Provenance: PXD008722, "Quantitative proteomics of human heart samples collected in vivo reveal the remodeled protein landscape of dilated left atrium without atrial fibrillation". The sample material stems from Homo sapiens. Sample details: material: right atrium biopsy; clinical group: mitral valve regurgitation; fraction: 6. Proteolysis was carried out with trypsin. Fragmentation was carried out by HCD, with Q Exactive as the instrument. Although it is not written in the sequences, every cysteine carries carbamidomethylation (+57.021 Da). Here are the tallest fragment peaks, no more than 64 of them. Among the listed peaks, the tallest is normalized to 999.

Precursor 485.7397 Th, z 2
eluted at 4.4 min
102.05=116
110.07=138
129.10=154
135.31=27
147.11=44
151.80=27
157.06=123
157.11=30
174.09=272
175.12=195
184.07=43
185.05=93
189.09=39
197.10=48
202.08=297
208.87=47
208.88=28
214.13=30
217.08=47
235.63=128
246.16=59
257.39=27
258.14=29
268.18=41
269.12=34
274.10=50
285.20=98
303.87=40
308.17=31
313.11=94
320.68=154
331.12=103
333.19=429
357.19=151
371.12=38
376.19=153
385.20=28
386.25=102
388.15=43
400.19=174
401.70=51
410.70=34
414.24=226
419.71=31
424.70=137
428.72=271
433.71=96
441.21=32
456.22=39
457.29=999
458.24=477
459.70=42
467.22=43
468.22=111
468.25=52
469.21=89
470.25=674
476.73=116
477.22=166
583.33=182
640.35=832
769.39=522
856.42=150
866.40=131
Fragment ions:
m/z 175.12: y1 +R
m/z 246.16: y2 +A
m/z 333.19: y3 +S
m/z 470.25: y4 +H
m/z 235.63: y4^2
m/z 583.33: y5 +L
m/z 640.35: y6 +G
m/z 320.68: y6^2
m/z 769.39: y7 +E
m/z 385.20: y7^2
m/z 856.42: y8 +S
m/z 428.72: y8^2
m/z 202.08: b2 +NS
m/z 331.12: b3 +E
m/z 388.15: b4 +G
m/z 157.11: y1-H2O
m/z 376.19: y7-H2O^2
m/z 419.71: y8-H2O^2
m/z 184.07: b2-H2O
m/z 185.05: b2-NH3
m/z 313.11: b3-H2O
m/z 371.12: b4-NH3
m/z 174.09: a2
m/z 476.73: p-H2O^2
m/z 477.22: p-NH3^2
m/z 189.09: internal SE-CO
m/z 217.08: internal SE
m/z 274.10: internal SEG
m/z 308.17: internal GLH
m/z 102.05: E immonium
m/z 110.07: H immonium
Matches:
1. NSEGLHSAR [0.99]
Modified residues: none; Monoisotopic mass: 969.4628 Da; Precursor error: +2.1 ppm; Intensity explained: 59%; Bonds covered: 8 of 8; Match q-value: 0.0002; Taxon: Homo sapiens; Precursor neutral mass: 969.465 Da; Residues the ladder does not order: none